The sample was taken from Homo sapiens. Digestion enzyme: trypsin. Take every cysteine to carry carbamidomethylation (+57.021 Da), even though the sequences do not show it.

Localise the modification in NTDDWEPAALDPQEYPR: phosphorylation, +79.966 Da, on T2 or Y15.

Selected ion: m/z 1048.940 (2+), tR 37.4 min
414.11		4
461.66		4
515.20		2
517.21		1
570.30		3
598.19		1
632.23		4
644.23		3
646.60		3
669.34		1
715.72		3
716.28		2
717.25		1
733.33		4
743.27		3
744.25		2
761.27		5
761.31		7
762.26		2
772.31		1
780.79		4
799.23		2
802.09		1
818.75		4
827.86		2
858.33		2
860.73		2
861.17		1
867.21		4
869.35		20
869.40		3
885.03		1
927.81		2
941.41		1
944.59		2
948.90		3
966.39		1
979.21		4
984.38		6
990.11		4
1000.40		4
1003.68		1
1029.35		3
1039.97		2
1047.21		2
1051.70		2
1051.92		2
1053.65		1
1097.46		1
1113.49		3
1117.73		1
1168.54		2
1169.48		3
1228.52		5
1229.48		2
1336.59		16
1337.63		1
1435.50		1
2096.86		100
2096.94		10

It is on Y15, making the peptide NTDDWEPAALDPQEY(ph)PR. What is seen for y6 at 869.35, y7 at 984.38 and y11 at 1336.59 fits Y15 and does not fit T2.

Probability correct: 0.99
What each peak is:
ion	m/z
y3	515.20
y5	772.31
y6	869.35
y7	984.38
y8	1097.46
y11	1336.59
b5	632.23
b6	761.27
b7	858.33
b9	1000.40
b10	1113.49
b11	1228.52
b6-NH3	744.25
prec	2096.86